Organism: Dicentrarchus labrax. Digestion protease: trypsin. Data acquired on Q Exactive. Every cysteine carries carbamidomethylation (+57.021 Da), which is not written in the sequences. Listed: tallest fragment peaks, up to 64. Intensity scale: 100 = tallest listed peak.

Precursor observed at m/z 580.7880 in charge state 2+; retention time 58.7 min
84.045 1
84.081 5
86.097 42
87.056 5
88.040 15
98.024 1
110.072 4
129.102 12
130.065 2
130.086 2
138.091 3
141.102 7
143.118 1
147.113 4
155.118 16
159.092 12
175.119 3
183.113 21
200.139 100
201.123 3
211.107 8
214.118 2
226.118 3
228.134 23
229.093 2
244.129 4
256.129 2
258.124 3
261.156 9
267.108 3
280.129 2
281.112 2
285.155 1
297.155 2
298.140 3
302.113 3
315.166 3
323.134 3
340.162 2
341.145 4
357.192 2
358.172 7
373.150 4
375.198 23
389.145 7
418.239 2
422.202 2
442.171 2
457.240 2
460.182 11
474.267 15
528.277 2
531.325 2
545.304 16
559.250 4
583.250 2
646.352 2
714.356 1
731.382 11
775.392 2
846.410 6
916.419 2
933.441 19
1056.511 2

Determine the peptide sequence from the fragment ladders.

The 2+ precursor ion, m/z 580.7880, has neutral mass 1159.561 Da.

y ions: C-terminus first, starting mass water plus a proton (19.018):
y1 147.113: +128.095 = K
y2 261.156: +114.043 = N
y3 375.198: +114.042 = N
y4 474.267: +99.069 = V
y5 545.304: +71.037 = A
y6 731.382: +186.078 = W
y7 846.410: +115.028 = D
y8 933.441: +87.031 = S
Delta mass, final y ion to intact peptide (MH+): 227.13 = a gap that could be A + R, or L/I + N, or Q + V

b ladder from the N-terminus, baseline proton = 1.007:
b2 228.134: +227.127 = a gap that could be A + R, or L/I + N, or Q + V
b3 315.166: +87.032 = S

So far the sequence reads [227.127 Da]SDWAVNNK, with masses in place of the unread parts.

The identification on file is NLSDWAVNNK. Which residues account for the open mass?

227.127 Da is NL, whose residues add up to 227.127.
Total: 1159.562 Da calculated, 1159.561 Da from the precursor.

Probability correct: 99%
Fragment ions: 84.081 -> Imm-K-NH3, 86.097 -> Imm-L/I, 87.056 -> a1, 88.040 -> Imm-D, 129.102 -> y1-H2O, 130.086 -> y1-NH3, 147.113 -> y1, 159.092 -> Imm-W, 183.113 -> int LS-H2O, 200.139 -> a2, 201.123 -> int LS, 211.107 -> b2-NH3, 214.118 -> int VN, 228.134 -> b2, 229.093 -> int NN, 244.129 -> y2-NH3, 258.124 -> int WA, 261.156 -> y2, 285.155 -> int AVN, 297.155 -> b3-H2O, 298.140 -> b3-NH3, 302.113 -> int DW, 315.166 -> b3, 357.192 -> int WAV, 358.172 -> y3-NH3, 373.150 -> int DWA, 375.198 -> y3, 389.145 -> int SDW, 457.240 -> y4-NH3, 460.182 -> int SDWA, 474.267 -> y4, 528.277 -> y5-NH3, 545.304 -> y5, 714.356 -> y6-NH3, 731.382 -> y6, 846.410 -> y7, 916.419 -> y8-NH3, 933.441 -> y8
Looks chimeric with: HEWQVNGLEDLKDR/3 at m/z 580.29, with 175.119 -> y1, 267.108 -> b2, 418.239 -> y3, 531.325 -> y4, 646.352 -> y5, 775.392 -> y6